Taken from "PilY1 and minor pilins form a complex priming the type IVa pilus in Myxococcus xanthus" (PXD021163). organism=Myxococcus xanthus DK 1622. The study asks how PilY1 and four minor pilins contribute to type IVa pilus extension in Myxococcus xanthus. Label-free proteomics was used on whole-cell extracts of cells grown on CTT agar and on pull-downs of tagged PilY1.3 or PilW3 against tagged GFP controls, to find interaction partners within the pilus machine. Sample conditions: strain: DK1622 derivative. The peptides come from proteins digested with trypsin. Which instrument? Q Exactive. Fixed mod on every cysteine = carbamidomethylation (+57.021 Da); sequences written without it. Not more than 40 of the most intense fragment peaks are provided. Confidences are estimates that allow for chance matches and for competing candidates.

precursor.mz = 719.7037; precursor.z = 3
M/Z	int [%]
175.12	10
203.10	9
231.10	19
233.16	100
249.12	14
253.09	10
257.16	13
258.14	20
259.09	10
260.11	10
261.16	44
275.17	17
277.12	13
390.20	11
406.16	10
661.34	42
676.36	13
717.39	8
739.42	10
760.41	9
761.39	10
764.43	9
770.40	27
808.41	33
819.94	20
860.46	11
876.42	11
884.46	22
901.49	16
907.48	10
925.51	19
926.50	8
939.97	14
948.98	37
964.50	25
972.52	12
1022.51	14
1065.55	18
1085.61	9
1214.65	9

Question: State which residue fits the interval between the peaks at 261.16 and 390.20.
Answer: Gap: 129.04 | Match: glutamate (E) | Residue mass: 129.04

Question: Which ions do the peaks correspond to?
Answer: 275.17 -> y2 +QK, 764.43 -> y6, 901.49 -> y7 +H, 972.52 -> y8 +A, 1085.61 -> y9 +L, 1214.65 -> y10 +E, 676.36 -> y11(2+) +H, 770.40 -> y13(2+) +ST, 819.94 -> y14(2+) +V, 884.46 -> y15(2+) +E, 948.98 -> y16(2+) +E, 1022.51 -> y17(2+) +F, 261.16 -> b2 +LF, 390.20 -> b3 +E, 257.16 -> y2-H2O, 258.14 -> y2-NH3, 761.39 -> y13-H2O(2+), 939.97 -> y16-H2O(2+), 876.42 -> b15-H2O(2+), 233.16 -> a2, 231.10 -> int EE-CO, 249.12 -> int FT, 259.09 -> int EE, 277.12 -> int FE, 406.16 -> int FEE

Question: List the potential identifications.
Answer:
1) LFEEVSTHELAHQFTIQK: high, 99%

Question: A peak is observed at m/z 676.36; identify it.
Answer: m/z 676.36 is assigned as y11(2+), that is, the last 11 residues (HELAHQFTIQK), charge 2+.

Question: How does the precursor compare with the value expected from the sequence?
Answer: The error is -0.4 ppm, given a calculated m/z of 719.7040.